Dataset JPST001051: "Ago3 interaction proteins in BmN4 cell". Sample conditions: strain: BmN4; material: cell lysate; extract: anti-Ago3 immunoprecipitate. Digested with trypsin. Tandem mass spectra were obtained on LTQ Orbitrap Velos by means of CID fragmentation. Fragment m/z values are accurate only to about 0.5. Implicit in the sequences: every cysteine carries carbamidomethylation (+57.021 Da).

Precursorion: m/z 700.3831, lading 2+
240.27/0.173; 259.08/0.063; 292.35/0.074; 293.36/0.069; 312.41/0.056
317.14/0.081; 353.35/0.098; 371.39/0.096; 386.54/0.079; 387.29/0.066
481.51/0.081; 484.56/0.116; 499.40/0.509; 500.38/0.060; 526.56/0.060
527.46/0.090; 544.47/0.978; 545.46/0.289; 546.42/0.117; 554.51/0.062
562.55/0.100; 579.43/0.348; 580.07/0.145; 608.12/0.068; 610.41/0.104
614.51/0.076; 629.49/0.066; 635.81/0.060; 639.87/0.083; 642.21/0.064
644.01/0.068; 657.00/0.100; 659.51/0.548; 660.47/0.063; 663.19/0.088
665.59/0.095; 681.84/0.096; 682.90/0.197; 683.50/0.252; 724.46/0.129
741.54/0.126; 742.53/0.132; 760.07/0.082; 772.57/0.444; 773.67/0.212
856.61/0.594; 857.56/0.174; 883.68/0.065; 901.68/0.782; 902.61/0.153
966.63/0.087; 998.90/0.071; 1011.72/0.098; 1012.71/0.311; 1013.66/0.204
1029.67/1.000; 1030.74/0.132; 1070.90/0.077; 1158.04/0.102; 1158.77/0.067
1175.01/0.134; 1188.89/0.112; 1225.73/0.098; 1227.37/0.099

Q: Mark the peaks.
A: y4 544.47, y5 659.51, y6 772.57, y7 901.68, y8 1029.67, y9++ 579.43, y10++ 644.01, b3 371.39, b4 499.40, b6 741.54, b7 856.61, b10 1225.73, y4-H2O 526.56, y4-NH3 527.46, y7-H2O 883.68, b3-H2O 353.35, b4-H2O 481.51, b5-H2O 610.41, b6-NH3 724.46, b8-H2O 966.63, b4 13C 500.38, y4 13C 545.46, y5 13C 660.47, y6 13C 773.67, b7 13C 857.56, y7 13C 902.61, y8 13C 1030.74

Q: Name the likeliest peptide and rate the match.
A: LEKQEIDQQLR (prob. 99%)

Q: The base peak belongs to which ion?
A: Assignment for m/z 1029.67: y8, i.e. the last 8 residues (QEIDQQLR), charge 1+.

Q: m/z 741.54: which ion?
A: m/z 741.54 is b6: the first 6 residues (LEKQEI), charge 1+.